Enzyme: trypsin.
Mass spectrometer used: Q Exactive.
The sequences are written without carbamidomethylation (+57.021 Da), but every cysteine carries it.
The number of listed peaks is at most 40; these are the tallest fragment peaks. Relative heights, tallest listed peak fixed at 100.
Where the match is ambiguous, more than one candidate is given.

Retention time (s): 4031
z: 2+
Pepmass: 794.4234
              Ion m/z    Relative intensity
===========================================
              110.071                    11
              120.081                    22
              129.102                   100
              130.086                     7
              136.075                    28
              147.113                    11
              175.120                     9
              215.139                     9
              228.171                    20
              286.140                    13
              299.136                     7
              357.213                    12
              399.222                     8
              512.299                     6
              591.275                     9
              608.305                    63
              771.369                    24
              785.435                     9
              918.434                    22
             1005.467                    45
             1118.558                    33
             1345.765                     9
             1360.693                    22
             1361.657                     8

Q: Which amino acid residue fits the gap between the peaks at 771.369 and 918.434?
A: Between the peaks lies a gap of 147.065, matching phenylalanine (F), for which the residue mass is 147.068.

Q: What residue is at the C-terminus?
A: K, lysine.

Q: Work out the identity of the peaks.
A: y1+ +K (147.11) | y5+ (608.31) | y6+ +Y (771.37) | y7+ +F (918.43) | y8+ +S (1005.47) | y9+ +L (1118.56) | y11+ +EI (1360.69) | b2+ +VK (228.17) | b3+ +E (357.21) | y1-H2O+ (129.10) | y1-NH3+ (130.09) | y5-NH3+ (591.28) | internal-PSN (299.14) | imm(F) (120.08) | imm(Y) (136.08)

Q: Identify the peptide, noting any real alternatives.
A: VKEILSFYPSNYK (99%)

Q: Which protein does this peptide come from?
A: NADH dehydrogenase [ubiquinone] flavoprotein 2, mitochondrial (LOC101244117, A0A3Q7I5P3), residues 56 to 68.

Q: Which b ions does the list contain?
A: b2 and b3.

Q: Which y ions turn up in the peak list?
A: y1, y5, y6, y7, y8, y9 and y11.

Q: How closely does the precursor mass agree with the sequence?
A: m/z (calc) = 794.4245; error = -1.4 ppm.